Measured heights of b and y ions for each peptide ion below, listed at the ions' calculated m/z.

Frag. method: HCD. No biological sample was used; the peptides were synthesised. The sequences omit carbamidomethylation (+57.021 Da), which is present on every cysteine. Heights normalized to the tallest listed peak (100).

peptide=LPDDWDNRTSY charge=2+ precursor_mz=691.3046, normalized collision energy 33
<peak mz="182.081" i="8"/> (y1)
<peak mz="211.144" i="8"/> (b2)
<peak mz="269.113" i="5"/> (y2)
<peak mz="326.171" i="5"/> (b3)
<peak mz="441.198" i="10"/> (b4)
<peak mz="471.209" i="1"/> (y7(2+))
<peak mz="506.728" i="1"/> (b8(2+))
<peak mz="526.262" i="6"/> (y4)
<peak mz="557.252" i="1"/> (b9(2+))
<peak mz="600.768" i="2"/> (b10(2+))
<peak mz="627.277" i="2"/> (b5)
<peak mz="634.763" i="100"/> (y10(2+))
<peak mz="640.305" i="79"/> (y5)
<peak mz="742.304" i="3"/> (b6)
<peak mz="755.332" i="60"/> (y6)
<peak mz="941.411" i="50"/> (y7)
<peak mz="1012.448" i="2"/> (b8)
<peak mz="1056.438" i="36"/> (y8)
<peak mz="1171.465" i="59"/> (y9)
<peak mz="1268.518" i="20"/> (y10)

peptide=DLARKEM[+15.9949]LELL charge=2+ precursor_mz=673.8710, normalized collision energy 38
<peak mz="132.102" i="43"/> (y1)
<peak mz="229.118" i="100"/> (b2)
<peak mz="245.186" i="66"/> (y2)
<peak mz="300.155" i="16"/> (b3)
<peak mz="357.201" i="15"/> (b6(2+))
<peak mz="430.718" i="40"/> (b7(2+))
<peak mz="456.257" i="55"/> (b4)
<peak mz="487.260" i="27"/> (b8(2+))
<peak mz="551.782" i="29"/> (b9(2+))
<peak mz="584.352" i="38"/> (b5)
<peak mz="608.324" i="11"/> (b10(2+))
<peak mz="713.394" i="68"/> (b6)
<peak mz="860.429" i="34"/> (b7)
<peak mz="973.514" i="13"/> (b8)
<peak mz="1102.556" i="27"/> (b9)

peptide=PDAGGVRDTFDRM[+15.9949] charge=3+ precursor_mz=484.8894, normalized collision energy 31
<peak mz="166.053" i="3"/> (y1)
<peak mz="213.087" i="28"/> (b2)
<peak mz="284.124" i="5"/> (b3)
<peak mz="322.154" i="7"/> (y2)
<peak mz="327.172" i="1"/> (b7(2+))
<peak mz="341.146" i="1"/> (b4)
<peak mz="384.685" i="1"/> (b8(2+))
<peak mz="398.167" i="1"/> (b5)
<peak mz="435.209" i="1"/> (b9(2+))
<peak mz="437.181" i="1"/> (y3)
<peak mz="478.716" i="1"/> (y7(2+))
<peak mz="497.235" i="1"/> (b6)
<peak mz="528.251" i="1"/> (y8(2+))
<peak mz="556.761" i="3"/> (y9(2+))
<peak mz="566.257" i="2"/> (b11(2+))
<peak mz="585.272" i="21"/> (y10(2+))
<peak mz="620.791" i="67"/> (y11(2+))
<peak mz="678.304" i="100"/> (y12(2+))
<peak mz="685.297" i="3"/> (y5)
<peak mz="800.324" i="1"/> (y6)
<peak mz="869.411" i="1"/> (b9)

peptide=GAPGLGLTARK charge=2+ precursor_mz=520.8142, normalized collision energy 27
<peak mz="129.066" i="1"/> (b2)
<peak mz="147.113" i="1"/> (y1)
<peak mz="226.119" i="1"/> (b3)
<peak mz="283.140" i="2"/> (b4)
<peak mz="303.214" i="1"/> (y2)
<peak mz="323.206" i="1"/> (y6(2+))
<peak mz="374.251" i="1"/> (y3)
<peak mz="379.748" i="1"/> (y7(2+))
<peak mz="396.224" i="3"/> (b5)
<peak mz="408.259" i="1"/> (y8(2+))
<peak mz="453.246" i="1"/> (b6)
<peak mz="456.785" i="100"/> (y9(2+))
<peak mz="475.299" i="2"/> (y4)
<peak mz="492.303" i="1"/> (y10(2+))
<peak mz="566.330" i="1"/> (b7)
<peak mz="588.383" i="1"/> (y5)
<peak mz="645.404" i="6"/> (y6)
<peak mz="758.488" i="1"/> (y7)
<peak mz="815.510" i="2"/> (y8)
<peak mz="894.516" i="1"/> (b10)
<peak mz="912.562" i="1"/> (y9)

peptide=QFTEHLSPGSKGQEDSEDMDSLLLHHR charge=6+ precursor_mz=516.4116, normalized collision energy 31
<peak mz="175.119" i="25"/> (y1)
<peak mz="225.122" i="7"/> (y3(2+))
<peak mz="276.134" i="5"/> (b2)
<peak mz="281.664" i="9"/> (y4(2+))
<peak mz="312.178" i="33"/> (y2)
<peak mz="322.145" i="3"/> (b5(2+))
<peak mz="338.206" i="21"/> (y5(2+))
<peak mz="374.534" i="3"/> (y9(3+))
<peak mz="378.687" i="3"/> (b6(2+))
<peak mz="394.748" i="16"/> (y6(2+))
<peak mz="422.203" i="6"/> (b7(2+))
<peak mz="438.264" i="54"/> (y7(2+))
<peak mz="449.237" i="58"/> (y3)
<peak mz="495.778" i="100"/> (y8(2+))
<peak mz="499.241" i="2"/> (b9(2+))
<peak mz="547.922" i="3"/> (b15(3+))
<peak mz="561.298" i="31"/> (y9(2+))
<peak mz="562.321" i="60"/> (y4)
<peak mz="576.932" i="4"/> (b16(3+))
<peak mz="618.811" i="29"/> (y10(2+))
<peak mz="635.315" i="3"/> (b12(2+))
<peak mz="675.405" i="36"/> (y5)
<peak mz="683.333" i="6"/> (y11(2+))
<peak mz="699.344" i="3"/> (b13(2+))
<peak mz="756.367" i="5"/> (b6)
<peak mz="788.489" i="6"/> (y6)
<peak mz="843.400" i="6"/> (b7)

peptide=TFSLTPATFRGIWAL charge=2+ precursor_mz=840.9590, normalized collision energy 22
<peak mz="203.139" i="1"/> (y2)
<peak mz="249.123" i="8"/> (b2)
<peak mz="336.155" i="10"/> (b3)
<peak mz="389.218" i="8"/> (y3)
<peak mz="449.239" i="9"/> (b4)
<peak mz="550.287" i="30"/> (b5)
<peak mz="566.319" i="7"/> (y10(2+))
<peak mz="616.843" i="6"/> (y11(2+))
<peak mz="716.901" i="5"/> (y13(2+))
<peak mz="739.893" i="13"/> (b13(2+))
<peak mz="775.412" i="18"/> (b14(2+))
<peak mz="862.493" i="2"/> (y7)
<peak mz="963.541" i="5"/> (y8)
<peak mz="1131.631" i="100"/> (y10)
<peak mz="1232.679" i="46"/> (y11)
<peak mz="1292.700" i="10"/> (b12)
<peak mz="1432.795" i="3"/> (y13)

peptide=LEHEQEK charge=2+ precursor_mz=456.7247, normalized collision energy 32
<peak mz="147.113" i="38"/> (y1)
<peak mz="243.134" i="14"/> (b2)
<peak mz="276.155" i="3"/> (y2)
<peak mz="335.661" i="100"/> (y5(2+))
<peak mz="380.193" i="15"/> (b3)
<peak mz="400.183" i="15"/> (y6(2+))
<peak mz="404.214" i="14"/> (y3)
<peak mz="509.235" i="4"/> (b4)
<peak mz="533.257" i="32"/> (y4)
<peak mz="637.294" i="12"/> (b5)
<peak mz="670.315" i="55"/> (y5)
<peak mz="799.358" i="19"/> (y6)

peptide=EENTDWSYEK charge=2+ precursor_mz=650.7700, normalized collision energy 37
<peak mz="147.113" i="53"/> (y1)
<peak mz="259.092" i="23"/> (b2)
<peak mz="276.155" i="50"/> (y2)
<peak mz="373.135" i="4"/> (b3)
<peak mz="439.219" i="59"/> (y3)
<peak mz="526.251" i="100"/> (y4)
<peak mz="589.210" i="1"/> (b5)
<peak mz="712.330" i="67"/> (y5)
<peak mz="827.357" i="40"/> (y6)
<peak mz="928.405" i="20"/> (y7)
<peak mz="1042.448" i="17"/> (y8)

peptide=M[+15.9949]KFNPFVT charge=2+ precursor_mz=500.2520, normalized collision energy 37
<peak mz="120.066" i="17"/> (y1)
<peak mz="219.134" i="11"/> (y2)
<peak mz="269.128" i="3"/> (b4(2+))
<peak mz="276.138" i="8"/> (b2)
<peak mz="317.655" i="11"/> (b5(2+))
<peak mz="366.202" i="1"/> (y3)
<peak mz="391.189" i="1"/> (b6(2+))
<peak mz="423.206" i="6"/> (b3)
<peak mz="440.723" i="1"/> (b7(2+))
<peak mz="463.255" i="1"/> (y4)
<peak mz="537.249" i="100"/> (b4)
<peak mz="634.302" i="7"/> (b5)
<peak mz="781.370" i="12"/> (b6)
<peak mz="852.461" i="1"/> (y7)
<peak mz="880.439" i="1"/> (b7)